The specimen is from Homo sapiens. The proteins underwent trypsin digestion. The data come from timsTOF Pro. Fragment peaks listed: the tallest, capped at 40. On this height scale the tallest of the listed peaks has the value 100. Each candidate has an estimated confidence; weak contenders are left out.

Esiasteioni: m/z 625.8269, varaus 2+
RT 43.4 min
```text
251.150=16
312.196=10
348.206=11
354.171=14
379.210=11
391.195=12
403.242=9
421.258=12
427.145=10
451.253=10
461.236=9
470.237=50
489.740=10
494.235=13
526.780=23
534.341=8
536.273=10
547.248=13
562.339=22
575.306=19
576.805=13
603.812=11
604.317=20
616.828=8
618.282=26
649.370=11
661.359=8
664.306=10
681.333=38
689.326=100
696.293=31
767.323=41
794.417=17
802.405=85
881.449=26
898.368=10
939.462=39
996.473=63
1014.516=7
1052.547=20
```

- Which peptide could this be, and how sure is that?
  TPLHLAAQEDR
Certainty: 0.99

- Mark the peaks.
  - 689.326: y6
- 802.405: y7
- 470.237: y8²⁺
- 939.462: y8
- 618.282: y5
- 526.780: y9²⁺
- 562.339: b5
- 1052.547: y9
- 575.306: y10²⁺
- 251.150: int. LH
- 547.248: y4
- 348.206: int. PLH
- 312.196: b3
- 461.236: y8-H2O²⁺
- 534.341: a5
- 616.828: prec-H2O²⁺

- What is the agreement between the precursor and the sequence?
  m/z (calc) = 625.8280; error = -1.8 ppm.

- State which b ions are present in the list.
  b3 and b5.